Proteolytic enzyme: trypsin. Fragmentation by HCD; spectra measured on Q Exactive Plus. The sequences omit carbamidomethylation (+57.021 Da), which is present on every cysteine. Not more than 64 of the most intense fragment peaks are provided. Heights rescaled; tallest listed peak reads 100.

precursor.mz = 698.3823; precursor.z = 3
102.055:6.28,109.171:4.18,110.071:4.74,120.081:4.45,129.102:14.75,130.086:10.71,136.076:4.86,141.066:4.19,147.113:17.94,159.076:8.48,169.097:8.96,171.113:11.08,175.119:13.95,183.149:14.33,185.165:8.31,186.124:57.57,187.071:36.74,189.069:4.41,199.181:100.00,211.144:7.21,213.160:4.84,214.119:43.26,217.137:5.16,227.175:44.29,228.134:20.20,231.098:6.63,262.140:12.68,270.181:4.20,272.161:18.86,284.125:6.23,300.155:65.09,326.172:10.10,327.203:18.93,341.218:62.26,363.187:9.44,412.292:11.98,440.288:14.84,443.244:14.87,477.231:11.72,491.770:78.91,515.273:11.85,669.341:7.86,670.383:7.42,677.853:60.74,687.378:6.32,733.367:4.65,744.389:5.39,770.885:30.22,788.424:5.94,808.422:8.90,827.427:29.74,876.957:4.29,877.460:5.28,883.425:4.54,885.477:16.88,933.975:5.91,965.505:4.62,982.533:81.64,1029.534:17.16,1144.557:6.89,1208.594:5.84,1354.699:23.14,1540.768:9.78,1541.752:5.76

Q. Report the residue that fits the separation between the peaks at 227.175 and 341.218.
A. Subtraction gives 114.043, which matches the residue mass of asparagine (N) (114.043).

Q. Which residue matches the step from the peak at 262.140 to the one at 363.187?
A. With a residue mass of 101.048, threonine (T) matches the gap of 101.047.

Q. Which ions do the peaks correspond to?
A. 147.113 -> y(1) +K | 262.140 -> y(2) +D | 363.187 -> y(3) +T | 477.231 -> y(4) +N | 744.389 -> y(7) +GPI | 1029.534 -> y(9) +ER | 515.273 -> y(9) 2+ | 1144.557 -> y(10) +D | 1354.699 -> y(12) +PI | 677.853 -> y(12) 2+ | 1540.768 -> y(14) +GE | 770.885 -> y(14) 2+ | 827.427 -> y(15) 2+ +I | 876.957 -> y(16) 2+ +V | 933.975 -> y(17) 2+ +N | 227.175 -> b(2) +II | 341.218 -> b(3) +N | 440.288 -> b(4) +V | 129.102 -> y(1)-H2O | 130.086 -> y(1)-NH3 | 669.341 -> y(12)-NH3 2+ | 733.367 -> y(13)-H2O 2+ | 965.505 -> b(18)-NH3 2+ | 199.181 -> a(2) | 412.292 -> a(4) | 159.076 -> internal-GE-CO | 171.113 -> internal-IG | 183.149 -> internal-PI-CO | 185.165 -> internal-VI-CO | 186.124 -> internal-NV-CO | 187.071 -> internal-GE | 211.144 -> internal-PI | 213.160 -> internal-VI | 214.119 -> internal-NV | 228.134 -> internal-IN | 270.181 -> internal-VIG | 284.125 -> internal-GEP | 300.155 -> internal-IGE | 326.172 -> internal-PID | 327.203 -> internal-INV | 102.055 -> Imm-E | 877.460 -> y(16) 2+ isotope

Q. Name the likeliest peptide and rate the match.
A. IINVIGEPIDERGPINTDK
Certainty: secure

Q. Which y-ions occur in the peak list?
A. y1, y2, y3, y4, y7, y9, y10, y12, y14, y15, y16 and y17.

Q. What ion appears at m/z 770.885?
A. The identity of the m/z 770.885 peak is y(14) 2+: the last 14 residues (GEPIDERGPINTDK), charge 2+.

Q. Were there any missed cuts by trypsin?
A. n = 1; after R12.

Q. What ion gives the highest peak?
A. That peak, m/z 199.181, is a(2): the first 2 residues (II), charge 1+, minus CO.